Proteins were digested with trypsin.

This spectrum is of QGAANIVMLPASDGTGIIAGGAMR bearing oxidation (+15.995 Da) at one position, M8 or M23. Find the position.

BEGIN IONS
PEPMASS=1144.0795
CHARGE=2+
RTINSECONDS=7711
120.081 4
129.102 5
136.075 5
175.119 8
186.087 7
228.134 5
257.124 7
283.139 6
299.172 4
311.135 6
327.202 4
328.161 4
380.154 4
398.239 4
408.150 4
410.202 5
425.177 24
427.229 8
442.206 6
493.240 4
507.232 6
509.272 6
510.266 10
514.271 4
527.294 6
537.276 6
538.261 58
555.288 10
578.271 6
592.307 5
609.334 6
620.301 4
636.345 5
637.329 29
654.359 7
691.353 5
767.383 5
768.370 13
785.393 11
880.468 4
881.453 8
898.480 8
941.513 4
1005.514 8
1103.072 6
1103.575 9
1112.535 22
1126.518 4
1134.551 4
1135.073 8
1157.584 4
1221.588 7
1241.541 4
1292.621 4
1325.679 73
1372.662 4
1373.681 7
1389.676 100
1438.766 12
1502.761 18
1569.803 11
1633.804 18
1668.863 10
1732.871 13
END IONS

The modification is located at M23, i.e. QGAANIVMLPASDGTGIIAGGAM[+15.9949]R. A modification at M23 accounts for b8 at 785.393, y15 at 1389.676 and y16 at 1502.761, whereas one at M8 does not.

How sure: high, 99%
Interpreted peaks:
175.119 y1
186.087 b2
228.134 NI internal
257.124 b3
299.172 ANI internal
311.135 b4-NH3
327.202 NIV internal
328.161 b4
398.239 ANIV internal
425.177 b5-NH3
442.206 b5
507.232 y5
514.271 y6-CH4SO
527.294 a6
537.276 b6-H2O
538.261 b6-NH3
555.288 b6
578.271 y6
636.345 b7-H2O
637.329 b7-NH3
654.359 b7
691.353 y7
767.383 b8-H2O
768.370 b8-NH3
785.393 b8
880.468 b9-H2O
881.453 b9-NH3
898.480 b9
1134.551 y12
1135.073 precursor-H2O²⁺
1157.584 y13-CH4SO
1221.588 y13
1292.621 y14
1325.679 y15-CH4SO
1372.662 y15-NH3
1389.676 y15
1438.766 y16-CH4SO
1502.761 y16
1569.803 y17-CH4SO
1633.804 y17
1668.863 y18-CH4SO
1732.871 y18